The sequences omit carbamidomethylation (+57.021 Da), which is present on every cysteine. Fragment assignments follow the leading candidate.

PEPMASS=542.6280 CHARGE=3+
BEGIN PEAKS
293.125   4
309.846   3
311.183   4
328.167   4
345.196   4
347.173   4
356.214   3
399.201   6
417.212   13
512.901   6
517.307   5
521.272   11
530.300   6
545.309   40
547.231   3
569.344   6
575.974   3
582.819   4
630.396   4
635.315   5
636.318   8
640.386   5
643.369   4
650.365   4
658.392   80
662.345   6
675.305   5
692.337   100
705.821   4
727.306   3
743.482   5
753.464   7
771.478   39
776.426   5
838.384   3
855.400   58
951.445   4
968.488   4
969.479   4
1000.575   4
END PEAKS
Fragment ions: y5 521.272; y6 +N 635.315; y7 +G 692.337; y8 +Y 855.400; y9 +L 968.488; b5 545.309; b6 +I 658.392; b7 +L 771.478; y7-NH3 675.305; b6-H2O 640.386; b7-H2O 753.464; a6 630.396; a7 743.482; internal-PFTA 417.212; internal-PFTAI 530.300
Interpretation: KPFTAILYGNGPGYK
ID confidence: 90%
Calculated monoisotopic mass: 1624.8613 Da

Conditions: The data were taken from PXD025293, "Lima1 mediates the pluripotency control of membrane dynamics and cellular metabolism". The specimen is from Mus musculus. The sample: treatment: proximity-dependent biotinylation of Lima1 interactors; extract: anti-biotin antibody enrichment of biotinylated peptides. Protein digestion was performed with trypsin. Data were collected on timsTOF Pro. Note that fragments of known charge are reported as if singly charged.